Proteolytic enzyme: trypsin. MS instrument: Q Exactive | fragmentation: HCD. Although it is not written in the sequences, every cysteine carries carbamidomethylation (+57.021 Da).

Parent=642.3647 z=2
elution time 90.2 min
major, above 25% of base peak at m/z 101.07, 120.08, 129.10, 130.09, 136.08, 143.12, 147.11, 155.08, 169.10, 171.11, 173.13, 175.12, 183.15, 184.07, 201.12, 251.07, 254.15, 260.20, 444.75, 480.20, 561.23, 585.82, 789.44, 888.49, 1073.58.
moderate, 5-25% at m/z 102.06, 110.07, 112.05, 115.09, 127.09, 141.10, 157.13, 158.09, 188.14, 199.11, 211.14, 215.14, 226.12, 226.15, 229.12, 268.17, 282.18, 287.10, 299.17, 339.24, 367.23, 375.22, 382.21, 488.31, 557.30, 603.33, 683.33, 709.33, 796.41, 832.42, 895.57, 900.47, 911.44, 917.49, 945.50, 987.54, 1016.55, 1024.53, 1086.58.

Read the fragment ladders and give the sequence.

For the precursor at m/z 642.3647 in charge state 2+, the neutral mass is 1282.715 Da.

y-ion ladder, read starting at the C-terminus, from H2O plus a proton (19.018):
y1 147.11: +128.09 = K
y2 260.20: +113.09 = L/I
y3 375.22: +115.02 = D
y4 488.31: +113.09 = L/I
y5 603.33: +115.02 = D
y7 789.44: +186.11 = a gap, perhaps S + V
y8 917.49: +128.05 = Q
y ion 1073.58: +156.09 = a gap, perhaps R, or G + V
Whole peptide (MH+) minus the last y ion: 210.14 = a gap, perhaps L/I + P

The b series is read from the N-terminus and starts from a proton (1.007):
b2 211.14: +210.13 = a gap, perhaps L/I + P
b3 268.17: +57.03 = G
b4 367.23: +99.06 = V
b ion 796.41: +429.18 = unidentified residues
b ion 1024.53: +228.12 = a gap, perhaps D + L/I, or E + V
Whole peptide (MH+, less water) minus the last b ion: 241.18 = a gap, perhaps K + L/I

Reading, N- to C-terminus: <gap 210.13>GVQ<gap 186.11>DLDLK (unresolved stretches are given as masses). Read L as L or I.

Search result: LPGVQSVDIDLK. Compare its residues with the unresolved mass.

210.13: LP, 210.137 by calculation
186.11: SV, 186.100 by calculation
The whole peptide comes to 1282.713 Da, against 1282.715 measured.

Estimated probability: 99%
Explained peaks: y(1)-H2O+ 129.10, y(1)+ 147.11, y(2)+ 260.20, y(11)++ 585.82, y(1)-NH3+ 130.09, PGV internal 254.15, Q immonium 101.07, y(10)+ 1073.58, y(7)+ 789.44, a(2)+ 183.15, y(8)+ 917.49, PGVQ internal 382.21, y(8)-NH3+ 900.47, b(3)+ 268.17, a(4)+ 339.24, y(4)+ 488.31, b(2)+ 211.14, b(10)+ 1024.53, y(3)+ 375.22, y(5)+ 603.33, b(8)+ 796.41, b(4)+ 367.23